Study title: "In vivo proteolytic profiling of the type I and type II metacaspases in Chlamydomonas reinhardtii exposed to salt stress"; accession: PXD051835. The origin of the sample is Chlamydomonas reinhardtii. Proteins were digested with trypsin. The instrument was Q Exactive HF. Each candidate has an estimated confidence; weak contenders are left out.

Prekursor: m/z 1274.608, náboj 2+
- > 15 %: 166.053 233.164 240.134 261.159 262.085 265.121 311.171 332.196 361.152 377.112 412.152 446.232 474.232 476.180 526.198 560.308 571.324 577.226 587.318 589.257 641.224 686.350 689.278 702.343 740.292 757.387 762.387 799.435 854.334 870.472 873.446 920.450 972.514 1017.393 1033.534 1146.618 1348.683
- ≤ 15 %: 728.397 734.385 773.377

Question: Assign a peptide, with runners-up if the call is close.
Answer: FLALDPAAAYITGQVYNVDGGM[Oxidation]VM[Oxidation]
Estimated confidence: 0.99

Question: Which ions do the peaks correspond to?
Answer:
m/z 166.053: y1
m/z 265.121: y2
m/z 412.152: y3
m/z 526.198: y5
m/z 641.224: y6
m/z 740.292: y7
m/z 854.334: y8
m/z 1017.393: y9
m/z 261.159: b2
m/z 332.196: b3
m/z 560.308: b5
m/z 728.397: b7
m/z 799.435: b8
m/z 870.472: b9
m/z 1033.534: b10
m/z 1146.618: b11
m/z 577.226: y6-CH4SO
m/z 233.164: a2
m/z 240.134: int. PAA
m/z 262.085: int. GGM[Oxidation]
m/z 311.171: int. PAAA
m/z 361.152: int. GGM[Oxidation]V
m/z 377.112: int. DGGM[Oxidation]
m/z 474.232: int. PAAAY
m/z 587.318: int. PAAAYI

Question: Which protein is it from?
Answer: 3-oxoacyl-[acyl-carrier-protein] reductase (CHLRE_03g172000v5, Q84X75), residues 299 to 322.

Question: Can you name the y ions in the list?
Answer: y1, y2, y3, y5, y6, y7, y8 and y9.